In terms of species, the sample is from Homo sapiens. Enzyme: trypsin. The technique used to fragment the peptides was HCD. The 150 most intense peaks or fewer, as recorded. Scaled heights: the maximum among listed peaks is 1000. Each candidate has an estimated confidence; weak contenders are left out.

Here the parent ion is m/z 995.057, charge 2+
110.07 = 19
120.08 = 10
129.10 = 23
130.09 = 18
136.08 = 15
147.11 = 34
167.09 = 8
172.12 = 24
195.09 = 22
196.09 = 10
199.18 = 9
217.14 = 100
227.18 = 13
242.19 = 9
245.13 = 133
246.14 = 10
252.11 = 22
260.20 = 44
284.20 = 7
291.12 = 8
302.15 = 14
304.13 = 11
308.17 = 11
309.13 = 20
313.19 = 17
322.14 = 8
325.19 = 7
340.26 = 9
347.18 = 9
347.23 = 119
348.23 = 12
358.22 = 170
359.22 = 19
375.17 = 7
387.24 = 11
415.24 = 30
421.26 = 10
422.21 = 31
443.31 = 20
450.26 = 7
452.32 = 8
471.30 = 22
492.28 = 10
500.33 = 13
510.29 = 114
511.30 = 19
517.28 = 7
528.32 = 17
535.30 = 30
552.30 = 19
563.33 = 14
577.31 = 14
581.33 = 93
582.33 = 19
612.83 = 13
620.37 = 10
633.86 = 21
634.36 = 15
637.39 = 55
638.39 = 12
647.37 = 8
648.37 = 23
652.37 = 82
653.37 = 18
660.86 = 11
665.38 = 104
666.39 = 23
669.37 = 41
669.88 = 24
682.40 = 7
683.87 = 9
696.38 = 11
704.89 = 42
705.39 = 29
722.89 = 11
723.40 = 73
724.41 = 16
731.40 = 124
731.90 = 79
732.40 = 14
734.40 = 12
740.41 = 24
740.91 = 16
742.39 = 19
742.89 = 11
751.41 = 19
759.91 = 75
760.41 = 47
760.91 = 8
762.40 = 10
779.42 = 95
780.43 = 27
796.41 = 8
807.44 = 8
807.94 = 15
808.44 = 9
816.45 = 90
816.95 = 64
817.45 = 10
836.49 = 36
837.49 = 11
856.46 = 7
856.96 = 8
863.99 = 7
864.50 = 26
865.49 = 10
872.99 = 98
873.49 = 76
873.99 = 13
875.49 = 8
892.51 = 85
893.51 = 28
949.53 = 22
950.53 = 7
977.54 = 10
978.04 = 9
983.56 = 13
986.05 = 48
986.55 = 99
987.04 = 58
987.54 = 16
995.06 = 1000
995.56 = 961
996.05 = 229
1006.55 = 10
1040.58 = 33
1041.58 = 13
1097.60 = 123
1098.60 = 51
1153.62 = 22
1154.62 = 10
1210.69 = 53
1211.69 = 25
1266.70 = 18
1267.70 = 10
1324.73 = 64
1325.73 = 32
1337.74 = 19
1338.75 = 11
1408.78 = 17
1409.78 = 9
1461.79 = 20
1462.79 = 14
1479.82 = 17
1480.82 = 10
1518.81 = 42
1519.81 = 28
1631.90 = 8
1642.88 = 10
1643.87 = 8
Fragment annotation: 147.11 [y1 +K] | 260.20 [y2 +L] | 347.23 [y3 +S] | 510.29 [y4 +Y] | 581.33 [y5 +A] | 652.37 [y6 +A] | 723.40 [y7 +A] | 836.49 [y8 +L] | 983.56 [y9 +F] | 492.28 [y9 2+] | 1040.58 [y10 +G] | 1097.60 [y11 +G] | 1210.69 [y12 +L] | 1324.73 [y13 +N] | 1461.79 [y14 +H] | 731.40 [y14 2+] | 1518.81 [y15 +G] | 759.91 [y15 2+] | 1631.90 [y16 +L] | 816.45 [y16 2+] | 872.99 [y17 2+ +L] | 245.13 [b2 +MI] | 358.22 [b3 +L] | 471.30 [b4 +L] | 528.32 [b5 +G] | 665.38 [b6 +H] | 779.42 [b7 +N] | 892.51 [b8 +L] | 949.53 [b9 +G] | 1006.55 [b10 +G] | 1153.62 [b11 +F] | 577.31 [b11 2+] | 1266.70 [b12 +L] | 633.86 [b12 2+] | 1337.74 [b13 +A] | 669.37 [b13 2+] | 1408.78 [b14 +A] | 704.89 [b14 2+] | 1479.82 [b15 +A] | 740.41 [b15 2+] | 1642.88 [b16 +Y] | 129.10 [y1-H2O] | 130.09 [y1-NH3] | 242.19 [y2-H2O] | 722.89 [y14-NH3 2+] | 807.44 [y16-H2O 2+] | 807.94 [y16-NH3 2+] | 863.99 [y17-H2O 2+] | 647.37 [b6-H2O] | 762.40 [b7-NH3] | 875.49 [b8-NH3] | 660.86 [b13-NH3 2+] | 696.38 [b14-NH3 2+] | 856.46 [b17-H2O 2+] | 217.14 [a2] | 443.31 [a4] | 500.33 [a5] | 637.39 [a6] | 986.05 [precursor-H2O 2+] | 986.55 [precursor-NH3 2+] | 995.06 [precursor 2+] | 167.09 [internal GH-CO] | 195.09 [internal GH] | 199.18 [internal IL-CO] | 227.18 [internal IL] | 252.11 [internal HN] | 284.20 [internal LLG] | 304.13 [internal AYS-H2O] | 308.17 [internal LGH] | 309.13 [internal GHN] | 322.14 [internal AYS] | 340.26 [internal ILL] | 421.26 [internal LLGH] | 422.21 [internal LGHN] | 110.07 [imm. H] | 120.08 [imm. F] | 136.08 [imm. Y] | 246.14 [b2 13C] | 348.23 [y3 13C] | 359.22 [b3 13C] | 511.30 [y4 13C] | 582.33 [y5 13C] | 634.36 [b12 2+ 13C] | 638.39 [a6 13C] | 653.37 [y6 13C] | 666.39 [b6 13C] | 669.88 [b13 2+ 13C] | 705.39 [b14 2+ 13C] | 724.41 [y7 13C] | 731.90 [y14 2+ 13C] | 732.40 [y14 2+ 13C2] | 740.91 [b15 2+ 13C] | 760.41 [y15 2+ 13C] | 760.91 [y15 2+ 13C2] | 780.43 [b7 13C] | 808.44 [y16-NH3 2+ 13C] | 816.95 [y16 2+ 13C] | 817.45 [y16 2+ 13C2] | 837.49 [y8 13C] | 856.96 [b17-H2O 2+ 13C] | 873.49 [y17 2+ 13C] | 873.99 [y17 2+ 13C2] | 893.51 [b8 13C] | 950.53 [b9 13C] | 987.04 [precursor-NH3 2+ 13C] | 987.54 [precursor-NH3 2+ 13C2] | 995.56 [precursor 2+ 13C] | 996.05 [precursor 2+ 13C2] | 1041.58 [y10 13C] | 1098.60 [y11 13C] | 1154.62 [b11 13C] | 1211.69 [y12 13C] | 1267.70 [b12 13C] | 1325.73 [y13 13C] | 1338.75 [b13 13C] | 1409.78 [b14 13C] | 1462.79 [y14 13C] | 1480.82 [b15 13C] | 1519.81 [y15 13C]
Top candidate: MILLGHNLGGFLAAAYSLK
How sure: 99%
PTMs: none; Chemical formula: C93H149N23O23S; Calculated monoisotopic mass: 1988.0917 Da; Share of listed intensity explained: 94%; Cleavages seen: 17 of 18; Protein: 1-acylglycerol-3-phosphate O-acyltransferase ABHD5 (ABHD5, Q8WTS1); Position in protein: 147-165; Protein's organism: Homo sapiens